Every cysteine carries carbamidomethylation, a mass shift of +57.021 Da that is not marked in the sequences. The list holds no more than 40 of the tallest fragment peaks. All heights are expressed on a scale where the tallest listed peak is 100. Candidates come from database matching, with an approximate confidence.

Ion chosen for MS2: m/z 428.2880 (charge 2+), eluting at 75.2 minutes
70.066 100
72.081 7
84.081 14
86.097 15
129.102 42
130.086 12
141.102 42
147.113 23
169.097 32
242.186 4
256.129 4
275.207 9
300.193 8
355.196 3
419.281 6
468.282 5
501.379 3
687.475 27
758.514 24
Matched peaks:
y1 +K: 147.11
y2 +K: 275.21
y4 +LL: 501.38
y6 +SV: 687.48
y7 +A: 758.51
b2 +PA: 169.10
b3 +S: 256.13
b4 +V: 355.20
b5 +L: 468.28
y1-H2O: 129.10
y1-NH3: 130.09
a2: 141.10
p-H2O^2: 419.28
LK internal: 242.19
SVL internal: 300.19
imm P: 70.07
imm V: 72.08
imm K-NH3: 84.08
imm L/I: 86.10
Potential peptides:
* PASVLLKK | confident
Modified residues: none; Calculated monoisotopic mass: 854.5589 Da; Mass error: +2.9 ppm; Intensity explained: 100%; Bonds covered: 7 of 7; Species: Pseudomonas putida; Measured neutral mass: 854.561 Da; Termini: one end was not made by the enzyme

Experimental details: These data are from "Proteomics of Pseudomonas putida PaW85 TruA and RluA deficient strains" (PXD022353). The sample was prepared from Pseudomonas putida KT2440. Conditions of this sample: strain: PaW85 (KT2440 isogenic); material: whole cells; genotype: truA deletion; medium: M9 glucose + casamino acids; time: mid-log phase. The proteins were cleaved with trypsin. The spectra were recorded on LTQ Orbitrap XL.